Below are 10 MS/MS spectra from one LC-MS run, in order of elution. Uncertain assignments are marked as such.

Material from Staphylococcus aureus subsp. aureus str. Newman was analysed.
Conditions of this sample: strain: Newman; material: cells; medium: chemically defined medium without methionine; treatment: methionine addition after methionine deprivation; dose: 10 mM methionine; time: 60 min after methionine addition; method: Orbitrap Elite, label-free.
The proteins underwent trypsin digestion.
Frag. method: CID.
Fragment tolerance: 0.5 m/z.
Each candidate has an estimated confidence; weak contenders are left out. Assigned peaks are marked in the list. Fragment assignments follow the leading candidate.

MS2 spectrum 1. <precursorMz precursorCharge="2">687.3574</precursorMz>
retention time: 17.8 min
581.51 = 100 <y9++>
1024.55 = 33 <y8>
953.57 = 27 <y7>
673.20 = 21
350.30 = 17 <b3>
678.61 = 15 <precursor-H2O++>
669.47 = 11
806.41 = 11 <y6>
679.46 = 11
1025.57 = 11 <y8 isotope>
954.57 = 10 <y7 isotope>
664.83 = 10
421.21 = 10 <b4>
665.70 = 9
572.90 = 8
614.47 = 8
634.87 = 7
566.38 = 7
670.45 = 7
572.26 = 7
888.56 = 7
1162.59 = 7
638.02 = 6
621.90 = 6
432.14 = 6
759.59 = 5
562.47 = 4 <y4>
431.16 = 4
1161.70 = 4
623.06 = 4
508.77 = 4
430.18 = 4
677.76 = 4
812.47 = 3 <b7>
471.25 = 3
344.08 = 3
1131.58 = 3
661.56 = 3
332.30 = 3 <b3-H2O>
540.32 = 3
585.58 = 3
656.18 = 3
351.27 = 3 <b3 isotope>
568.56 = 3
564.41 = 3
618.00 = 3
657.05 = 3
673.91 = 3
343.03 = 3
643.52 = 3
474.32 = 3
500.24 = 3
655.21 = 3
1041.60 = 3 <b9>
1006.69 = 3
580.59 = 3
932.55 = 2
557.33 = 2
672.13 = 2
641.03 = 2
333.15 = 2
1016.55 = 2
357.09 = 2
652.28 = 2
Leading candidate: VIHAFDETKE(+57.02)K - 55%; alternatively VIHAFDETK(+57.02)EK - 10%; alternatively VIHAFDETKEK(+57.02) - 10%
The fragments leave the site open.
Precursor neutral mass: 1372.700 Da

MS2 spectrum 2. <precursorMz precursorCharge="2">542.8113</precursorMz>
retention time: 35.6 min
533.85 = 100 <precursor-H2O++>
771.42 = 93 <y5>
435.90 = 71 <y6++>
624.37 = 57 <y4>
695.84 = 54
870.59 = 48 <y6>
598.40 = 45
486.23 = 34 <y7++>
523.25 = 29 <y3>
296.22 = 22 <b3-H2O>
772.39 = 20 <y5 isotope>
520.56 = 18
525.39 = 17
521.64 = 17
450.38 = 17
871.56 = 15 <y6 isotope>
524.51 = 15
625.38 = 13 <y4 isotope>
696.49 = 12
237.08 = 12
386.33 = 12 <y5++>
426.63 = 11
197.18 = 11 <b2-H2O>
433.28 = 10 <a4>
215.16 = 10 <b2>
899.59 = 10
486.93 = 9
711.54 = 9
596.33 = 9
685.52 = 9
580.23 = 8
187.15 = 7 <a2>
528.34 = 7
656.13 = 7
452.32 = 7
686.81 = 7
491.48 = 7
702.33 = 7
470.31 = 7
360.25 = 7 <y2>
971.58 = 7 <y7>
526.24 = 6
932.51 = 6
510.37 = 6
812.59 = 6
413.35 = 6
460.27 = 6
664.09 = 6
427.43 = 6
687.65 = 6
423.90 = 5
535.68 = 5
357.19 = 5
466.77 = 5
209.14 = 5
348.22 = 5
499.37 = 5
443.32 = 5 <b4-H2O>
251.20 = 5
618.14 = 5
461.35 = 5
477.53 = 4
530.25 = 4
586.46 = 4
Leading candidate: ITVFTYK(+57.02)R - 75%
Precursor neutral mass: 1083.608 Da

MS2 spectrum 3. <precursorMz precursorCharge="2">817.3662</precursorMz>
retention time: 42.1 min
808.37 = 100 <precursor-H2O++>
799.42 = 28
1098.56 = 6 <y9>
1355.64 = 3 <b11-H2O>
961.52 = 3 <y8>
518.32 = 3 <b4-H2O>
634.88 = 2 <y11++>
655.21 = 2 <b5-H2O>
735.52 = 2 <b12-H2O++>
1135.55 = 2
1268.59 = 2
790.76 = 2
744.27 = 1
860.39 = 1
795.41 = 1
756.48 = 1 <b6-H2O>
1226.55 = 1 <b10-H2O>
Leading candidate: W(+15.99)YAVHTYSGYENK - 40%
Precursor neutral mass: 1632.718 Da

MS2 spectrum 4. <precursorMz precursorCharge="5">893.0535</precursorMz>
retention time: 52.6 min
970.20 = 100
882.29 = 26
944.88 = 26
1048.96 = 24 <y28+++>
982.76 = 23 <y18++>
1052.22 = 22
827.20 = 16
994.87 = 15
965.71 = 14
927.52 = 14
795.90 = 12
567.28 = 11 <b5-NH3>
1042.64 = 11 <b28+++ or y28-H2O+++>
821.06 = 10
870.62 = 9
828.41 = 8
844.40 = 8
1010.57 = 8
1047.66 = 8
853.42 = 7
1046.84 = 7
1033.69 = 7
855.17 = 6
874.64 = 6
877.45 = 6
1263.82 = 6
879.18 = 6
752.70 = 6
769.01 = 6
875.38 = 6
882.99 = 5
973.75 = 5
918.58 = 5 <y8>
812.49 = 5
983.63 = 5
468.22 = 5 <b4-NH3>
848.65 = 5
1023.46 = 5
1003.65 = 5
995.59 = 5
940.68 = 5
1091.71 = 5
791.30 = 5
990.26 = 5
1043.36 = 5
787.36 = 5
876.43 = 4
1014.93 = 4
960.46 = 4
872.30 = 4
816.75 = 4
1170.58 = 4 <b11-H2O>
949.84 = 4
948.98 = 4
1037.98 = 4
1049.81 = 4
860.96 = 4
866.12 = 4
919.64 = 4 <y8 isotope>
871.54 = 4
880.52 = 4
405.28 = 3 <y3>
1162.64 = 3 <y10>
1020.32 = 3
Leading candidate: QQNNVTATTETKPQNIEKENVKPSTDKTATEDTSVILEEK at M+2 - 75%; alternatively QQNNVTATTETKPQNIEKEN(+0.98)VKPSTDKTATEDTSVILEEK at M+1 - 5%
Deamidation and a 13C precursor both add about 1 Da.
Organism: Staphylococcus aureus; Precursor neutral mass: 4460.231 Da (M+2 peak)

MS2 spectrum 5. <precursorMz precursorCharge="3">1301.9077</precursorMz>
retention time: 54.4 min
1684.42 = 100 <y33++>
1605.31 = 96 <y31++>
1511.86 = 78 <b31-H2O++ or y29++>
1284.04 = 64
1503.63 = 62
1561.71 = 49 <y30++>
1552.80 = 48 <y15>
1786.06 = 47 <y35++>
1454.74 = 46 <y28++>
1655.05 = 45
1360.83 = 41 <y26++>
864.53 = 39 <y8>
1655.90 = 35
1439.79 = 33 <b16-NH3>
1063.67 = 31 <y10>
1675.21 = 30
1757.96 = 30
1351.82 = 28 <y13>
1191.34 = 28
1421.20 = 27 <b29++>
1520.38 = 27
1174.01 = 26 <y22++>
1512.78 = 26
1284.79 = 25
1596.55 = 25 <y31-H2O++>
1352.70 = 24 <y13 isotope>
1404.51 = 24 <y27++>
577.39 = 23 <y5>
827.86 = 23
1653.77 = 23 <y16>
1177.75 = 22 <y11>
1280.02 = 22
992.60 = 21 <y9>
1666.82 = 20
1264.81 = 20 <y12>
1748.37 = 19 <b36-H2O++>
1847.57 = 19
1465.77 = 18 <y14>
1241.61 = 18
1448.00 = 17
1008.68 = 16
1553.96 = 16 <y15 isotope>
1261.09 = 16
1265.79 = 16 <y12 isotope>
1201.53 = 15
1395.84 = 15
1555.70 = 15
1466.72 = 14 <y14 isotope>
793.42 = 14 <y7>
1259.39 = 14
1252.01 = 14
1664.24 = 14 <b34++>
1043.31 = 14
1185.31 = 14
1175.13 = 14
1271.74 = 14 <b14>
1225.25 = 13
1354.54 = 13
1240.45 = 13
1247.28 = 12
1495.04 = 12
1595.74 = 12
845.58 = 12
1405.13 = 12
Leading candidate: SGSTGFGTSVN(+0.98)TSSNATSKDESFTSNSSNAQATDSVSER - 45%; alternatively SGSTGFGTSVNTSSN(+0.98)ATSKDESFTSNSSNAQATDSVSER - 30%; alternatively SGSTGFGTSVNTSSNATSKDESFTSN(+0.98)SSNAQATDSVSER - 10%
The fragments leave the site open.
Precursor neutral mass: 3902.701 Da

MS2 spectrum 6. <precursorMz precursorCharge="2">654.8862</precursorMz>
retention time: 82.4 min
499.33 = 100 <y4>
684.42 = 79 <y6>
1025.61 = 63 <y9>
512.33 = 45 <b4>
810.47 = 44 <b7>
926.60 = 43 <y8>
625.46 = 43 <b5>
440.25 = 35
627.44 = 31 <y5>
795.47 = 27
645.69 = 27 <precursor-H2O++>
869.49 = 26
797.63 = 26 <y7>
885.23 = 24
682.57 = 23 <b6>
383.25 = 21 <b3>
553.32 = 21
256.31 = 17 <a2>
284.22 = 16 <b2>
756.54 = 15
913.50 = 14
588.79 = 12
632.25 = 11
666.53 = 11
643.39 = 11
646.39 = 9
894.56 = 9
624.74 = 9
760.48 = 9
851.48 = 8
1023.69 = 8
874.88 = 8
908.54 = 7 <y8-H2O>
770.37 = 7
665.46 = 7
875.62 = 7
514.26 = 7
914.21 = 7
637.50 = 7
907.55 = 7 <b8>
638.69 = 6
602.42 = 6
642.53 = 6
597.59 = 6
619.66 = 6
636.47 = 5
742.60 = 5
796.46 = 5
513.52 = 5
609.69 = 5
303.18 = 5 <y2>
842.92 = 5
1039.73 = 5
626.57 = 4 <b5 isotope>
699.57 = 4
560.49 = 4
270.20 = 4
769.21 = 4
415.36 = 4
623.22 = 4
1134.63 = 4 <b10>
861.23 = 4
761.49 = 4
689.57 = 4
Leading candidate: (+57.02)-IIVEIGQPVQR - 75%
Precursor neutral mass: 1307.758 Da

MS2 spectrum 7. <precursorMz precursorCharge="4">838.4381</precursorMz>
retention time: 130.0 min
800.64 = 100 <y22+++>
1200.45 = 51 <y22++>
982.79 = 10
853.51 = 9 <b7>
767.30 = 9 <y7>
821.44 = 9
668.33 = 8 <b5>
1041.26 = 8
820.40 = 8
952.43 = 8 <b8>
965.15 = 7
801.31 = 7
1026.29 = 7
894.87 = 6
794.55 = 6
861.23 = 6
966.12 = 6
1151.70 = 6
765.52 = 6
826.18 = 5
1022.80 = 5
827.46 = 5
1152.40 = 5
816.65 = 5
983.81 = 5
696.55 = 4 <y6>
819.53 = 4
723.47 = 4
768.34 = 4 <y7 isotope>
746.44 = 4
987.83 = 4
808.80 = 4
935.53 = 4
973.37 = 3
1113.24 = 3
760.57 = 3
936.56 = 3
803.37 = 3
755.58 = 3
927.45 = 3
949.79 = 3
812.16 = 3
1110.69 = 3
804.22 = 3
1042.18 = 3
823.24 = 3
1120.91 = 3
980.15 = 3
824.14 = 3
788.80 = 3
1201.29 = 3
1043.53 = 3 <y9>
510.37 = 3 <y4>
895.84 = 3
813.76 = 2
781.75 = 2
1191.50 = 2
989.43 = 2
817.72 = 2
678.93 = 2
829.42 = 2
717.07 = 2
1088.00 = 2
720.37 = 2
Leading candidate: (+57.02)-AFDNYNAVPPATGIVHQVNLEYLASVVHVR - 35%
Precursor neutral mass: 3349.723 Da

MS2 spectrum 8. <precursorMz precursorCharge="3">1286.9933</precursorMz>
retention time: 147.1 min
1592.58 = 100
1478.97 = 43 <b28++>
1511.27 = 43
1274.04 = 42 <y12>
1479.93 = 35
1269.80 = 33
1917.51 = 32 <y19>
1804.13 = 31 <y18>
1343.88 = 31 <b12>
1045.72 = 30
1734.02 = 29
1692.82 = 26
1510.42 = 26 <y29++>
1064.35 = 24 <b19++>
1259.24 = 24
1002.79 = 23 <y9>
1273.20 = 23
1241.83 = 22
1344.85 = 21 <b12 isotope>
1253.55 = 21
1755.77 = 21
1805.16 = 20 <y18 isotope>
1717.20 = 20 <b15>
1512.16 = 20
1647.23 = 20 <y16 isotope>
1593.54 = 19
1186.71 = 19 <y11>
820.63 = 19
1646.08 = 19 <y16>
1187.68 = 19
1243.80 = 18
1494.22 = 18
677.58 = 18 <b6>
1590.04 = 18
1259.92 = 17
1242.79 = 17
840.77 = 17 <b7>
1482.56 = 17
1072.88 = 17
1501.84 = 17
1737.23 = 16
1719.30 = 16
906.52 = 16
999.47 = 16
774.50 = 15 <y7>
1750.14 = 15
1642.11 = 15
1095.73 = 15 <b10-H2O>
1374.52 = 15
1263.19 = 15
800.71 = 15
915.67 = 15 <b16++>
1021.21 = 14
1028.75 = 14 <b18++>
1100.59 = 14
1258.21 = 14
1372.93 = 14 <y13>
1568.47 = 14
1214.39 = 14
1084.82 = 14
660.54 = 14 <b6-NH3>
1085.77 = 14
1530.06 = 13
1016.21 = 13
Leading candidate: (+57.02)-KGAYTVYGSEETPEFLLLASGSEVSLAVEAAKDLEK - 25%; alternatively K(+57.02)GAYTVYGSEETPEFLLLASGSEVSLAVEAAKDLEK - 5%
The fragments leave the site open.
Precursor neutral mass: 3857.958 Da

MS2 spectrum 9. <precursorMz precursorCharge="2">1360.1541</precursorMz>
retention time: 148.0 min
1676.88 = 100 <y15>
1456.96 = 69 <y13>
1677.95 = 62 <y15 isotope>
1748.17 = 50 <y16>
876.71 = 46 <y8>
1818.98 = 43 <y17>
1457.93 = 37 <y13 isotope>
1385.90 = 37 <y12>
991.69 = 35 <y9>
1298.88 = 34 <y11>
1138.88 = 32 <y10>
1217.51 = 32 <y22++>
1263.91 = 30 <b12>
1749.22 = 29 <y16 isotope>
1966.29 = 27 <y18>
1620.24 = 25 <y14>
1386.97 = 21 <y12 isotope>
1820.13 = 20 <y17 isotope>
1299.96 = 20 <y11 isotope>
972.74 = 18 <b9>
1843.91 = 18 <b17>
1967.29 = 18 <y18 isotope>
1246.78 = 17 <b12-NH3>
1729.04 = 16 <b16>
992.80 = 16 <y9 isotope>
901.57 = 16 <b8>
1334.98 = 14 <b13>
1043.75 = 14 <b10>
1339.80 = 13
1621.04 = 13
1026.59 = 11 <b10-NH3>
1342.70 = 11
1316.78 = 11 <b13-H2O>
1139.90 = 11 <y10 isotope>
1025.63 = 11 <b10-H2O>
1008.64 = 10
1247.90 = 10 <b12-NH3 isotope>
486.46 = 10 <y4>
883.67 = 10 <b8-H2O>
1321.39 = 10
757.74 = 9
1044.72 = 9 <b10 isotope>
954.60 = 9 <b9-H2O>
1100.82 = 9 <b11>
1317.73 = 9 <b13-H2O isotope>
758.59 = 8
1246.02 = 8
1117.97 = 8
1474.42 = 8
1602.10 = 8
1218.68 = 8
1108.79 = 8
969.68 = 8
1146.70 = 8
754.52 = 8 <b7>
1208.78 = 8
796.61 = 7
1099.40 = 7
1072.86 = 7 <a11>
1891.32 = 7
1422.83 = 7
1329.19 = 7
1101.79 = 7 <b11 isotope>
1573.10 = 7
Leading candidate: ATNPEQLFAAGYASC(+57.02)FN(+0.98)GAFDLILK - 99%
Mass error: -2.3 ppm; Share of listed intensity explained: 84%; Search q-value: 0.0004; Organism: Staphylococcus aureus; Precursor neutral mass: 2718.294 Da; Order not shown by the fragments: A1-N3, P4-L7, G18-D21, L22-K25

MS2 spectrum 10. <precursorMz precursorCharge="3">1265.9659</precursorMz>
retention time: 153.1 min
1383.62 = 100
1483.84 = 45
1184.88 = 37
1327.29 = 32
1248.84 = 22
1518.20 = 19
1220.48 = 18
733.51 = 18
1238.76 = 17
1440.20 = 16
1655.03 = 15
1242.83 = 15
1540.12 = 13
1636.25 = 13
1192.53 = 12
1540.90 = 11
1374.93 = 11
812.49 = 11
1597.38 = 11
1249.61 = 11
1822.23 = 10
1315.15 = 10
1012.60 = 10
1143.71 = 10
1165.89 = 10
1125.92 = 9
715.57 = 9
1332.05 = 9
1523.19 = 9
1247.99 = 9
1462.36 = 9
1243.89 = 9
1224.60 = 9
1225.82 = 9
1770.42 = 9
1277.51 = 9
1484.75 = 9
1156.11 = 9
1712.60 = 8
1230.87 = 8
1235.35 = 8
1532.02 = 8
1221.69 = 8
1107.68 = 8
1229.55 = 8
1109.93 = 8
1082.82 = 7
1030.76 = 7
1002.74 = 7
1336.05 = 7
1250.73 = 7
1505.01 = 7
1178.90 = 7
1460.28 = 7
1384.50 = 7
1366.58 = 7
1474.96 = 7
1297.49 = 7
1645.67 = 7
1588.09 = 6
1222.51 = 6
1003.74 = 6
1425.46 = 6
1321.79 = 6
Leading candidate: no peptide assigned
Precursor neutral mass: 3794.876 Da